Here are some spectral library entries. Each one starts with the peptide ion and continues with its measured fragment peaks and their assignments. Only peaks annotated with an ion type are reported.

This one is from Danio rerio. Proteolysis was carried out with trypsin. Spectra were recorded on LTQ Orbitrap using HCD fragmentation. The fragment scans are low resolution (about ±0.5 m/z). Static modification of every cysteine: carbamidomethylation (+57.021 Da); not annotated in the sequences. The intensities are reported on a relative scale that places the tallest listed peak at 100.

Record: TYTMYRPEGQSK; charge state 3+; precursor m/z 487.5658
129.07 : 24 <y1-H2O>
135.99 : 53 <Y immonium>
147.04 : 13 <y1>
216.12 : 6 <y2-H2O>
234.09 : 17 <y2>
237.03 : 100 <a2>
265.11 : 8 <b2>
419.17 : 5 <y4>
482.77 : 8 <y8++>
548.34 : 8 <y5 or y9++>
598.85 : 23 <y10++>
645.30 : 9 <y6>
801.43 : 4 <y7>
947.43 : 6 <y8-NH3>
964.48 : 16 <y8>
965.48 : 5 <y8 13C>
1095.54 : 4 <y9>
Estimated confidence: high, 99%

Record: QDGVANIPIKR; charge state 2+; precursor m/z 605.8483
175.09 : 46 <y1>
226.12 : 48 <b2-H2O>
244.09 : 32 <b2>
283.09 : 23 <b3-H2O>
301.05 : 23 <b3>
303.10 : 18 <y2>
383.15 : 36 <b4-NH3>
400.18 : 23 <b4>
484.32 : 17 <y9++>
513.32 : 76 <y4>
514.24 : 15 <y4 13C>
740.58 : 30 <y6>
811.50 : 100 <y7>
812.54 : 48 <y7 13C>
967.56 : 33 <y9>
968.50 : 20 <y9 13C>
Estimated confidence: high, 99%